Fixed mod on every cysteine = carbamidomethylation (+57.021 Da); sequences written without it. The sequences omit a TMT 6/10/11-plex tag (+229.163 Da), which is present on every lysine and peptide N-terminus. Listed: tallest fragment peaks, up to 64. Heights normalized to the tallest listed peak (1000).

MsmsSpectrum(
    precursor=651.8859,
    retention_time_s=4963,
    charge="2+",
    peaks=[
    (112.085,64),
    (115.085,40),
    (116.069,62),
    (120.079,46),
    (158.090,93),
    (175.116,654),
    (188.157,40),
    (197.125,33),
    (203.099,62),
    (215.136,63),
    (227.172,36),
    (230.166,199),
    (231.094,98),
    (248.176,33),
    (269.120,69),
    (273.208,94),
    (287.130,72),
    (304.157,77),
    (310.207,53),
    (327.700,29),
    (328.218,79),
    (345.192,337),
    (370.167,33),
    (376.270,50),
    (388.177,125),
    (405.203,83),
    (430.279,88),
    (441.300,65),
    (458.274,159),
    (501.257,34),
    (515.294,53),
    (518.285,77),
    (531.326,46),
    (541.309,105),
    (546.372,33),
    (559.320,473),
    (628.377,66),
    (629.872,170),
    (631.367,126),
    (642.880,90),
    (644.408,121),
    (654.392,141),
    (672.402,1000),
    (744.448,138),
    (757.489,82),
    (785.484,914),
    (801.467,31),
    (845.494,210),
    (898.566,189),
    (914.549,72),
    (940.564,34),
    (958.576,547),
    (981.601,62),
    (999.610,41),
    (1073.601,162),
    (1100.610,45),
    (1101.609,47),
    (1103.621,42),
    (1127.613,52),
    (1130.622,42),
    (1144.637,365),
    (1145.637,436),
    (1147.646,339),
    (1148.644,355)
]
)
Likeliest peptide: DLTLLITER
Chance of being right: 99%
Modified residues: only the fixed ones
Chemical formula: C55[13C]4H104N13[15N]O18
Intensity explained: 71%
Protein's organism: Mus musculus
Order not shown by the fragments: none
What each peak is: 112.09: immonium R-NH3, 158.09: y1-NH3, 175.12: y1, 197.13: int. LT-H2O, 203.10: int. TE-CO, 215.14: int. LT, 227.17: int. LL, 230.17: intact tag, 231.09: int. TE, 287.13: y2-NH3, 304.16: y2, 310.21: int. LTL-H2O, 328.22: int. LTL, 345.19: b1, 388.18: y3-NH3, 405.20: y3, 430.28: a2, 441.30: int. LTLL, 458.27: b2, 501.26: y4-NH3, 518.29: y4, 531.33: a3, 541.31: b3-H2O, 559.32: b3, 631.37: y5, 642.88: prec-H2O++, 644.41: a4, 654.39: b4-H2O, 672.40: b4, 744.45: y6, 757.49: a5, 785.48: b5, 845.49: y7, 898.57: b6, 940.56: y8-H2O, 958.58: y8, 981.60: b7-H2O, 999.61: b7

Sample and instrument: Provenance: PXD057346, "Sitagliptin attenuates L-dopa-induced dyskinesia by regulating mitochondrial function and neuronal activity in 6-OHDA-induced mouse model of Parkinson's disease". The biological material was derived from Mus musculus. Experimental condition: run type: fraction series; material: striatum; mixed conditions: vehicle + L-dopa and sitagliptin + L-dopa; fraction: fraction 05. Proteins were proteolysed with trypsin. Instrument: Orbitrap Exploris 240 (fragmentation by HCD).